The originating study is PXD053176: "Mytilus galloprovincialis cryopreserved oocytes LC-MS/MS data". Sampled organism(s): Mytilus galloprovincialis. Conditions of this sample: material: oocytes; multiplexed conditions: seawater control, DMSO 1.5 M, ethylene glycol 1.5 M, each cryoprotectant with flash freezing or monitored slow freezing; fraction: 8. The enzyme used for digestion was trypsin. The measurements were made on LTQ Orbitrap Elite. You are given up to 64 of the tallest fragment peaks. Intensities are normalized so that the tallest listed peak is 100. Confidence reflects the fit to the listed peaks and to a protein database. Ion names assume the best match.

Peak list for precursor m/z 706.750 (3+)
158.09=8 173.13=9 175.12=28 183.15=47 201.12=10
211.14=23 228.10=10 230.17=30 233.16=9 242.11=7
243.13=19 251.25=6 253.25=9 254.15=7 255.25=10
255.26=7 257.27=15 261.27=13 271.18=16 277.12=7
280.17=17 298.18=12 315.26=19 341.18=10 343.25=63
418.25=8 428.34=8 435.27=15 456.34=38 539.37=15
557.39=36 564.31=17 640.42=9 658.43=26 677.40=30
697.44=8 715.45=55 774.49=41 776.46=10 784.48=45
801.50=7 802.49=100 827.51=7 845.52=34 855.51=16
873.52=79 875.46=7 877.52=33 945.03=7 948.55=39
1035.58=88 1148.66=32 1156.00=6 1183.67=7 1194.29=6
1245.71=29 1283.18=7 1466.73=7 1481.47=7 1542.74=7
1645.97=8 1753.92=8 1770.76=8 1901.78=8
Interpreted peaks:
175.12,y1
435.27,y3
564.31,y4
677.40,y5
776.46,y6
877.52,y7
948.55,y8
1035.58,y9
1148.66,y10
1245.71,y11
343.25,b1
456.34,b2
557.39,b3
658.43,b4
715.45,b5
802.49,b6
873.52,b7
158.09,y1-NH3
271.18,y2-NH3
418.25,y3-NH3
539.37,b3-H2O
640.42,b4-H2O
697.44,b5-H2O
784.48,b6-H2O
855.51,b7-H2O
315.26,a1
428.34,a2
774.49,a6
845.52,a7
173.13,LS-CO internal
183.15,PL-CO internal
201.12,LS internal
211.14,PL internal
243.13,LE internal
277.12,EF internal
280.17,PLS-H2O internal
298.18,PLS internal
230.17,tag ion
Candidate: (tmt)-LITTGSAPLSATVLEFLR - 99%
Chemical formula: C94[13C]4H165N22[15N]O28; Explained intensity: 84%; Protein: Long-chain-fatty-acid--CoA ligase (MGAL_10B018154, A0A8B6BMF4); Taxon: Mytilus galloprovincialis; Measured neutral mass: 2117.228 Da; Residues the ladder does not order: F16-L17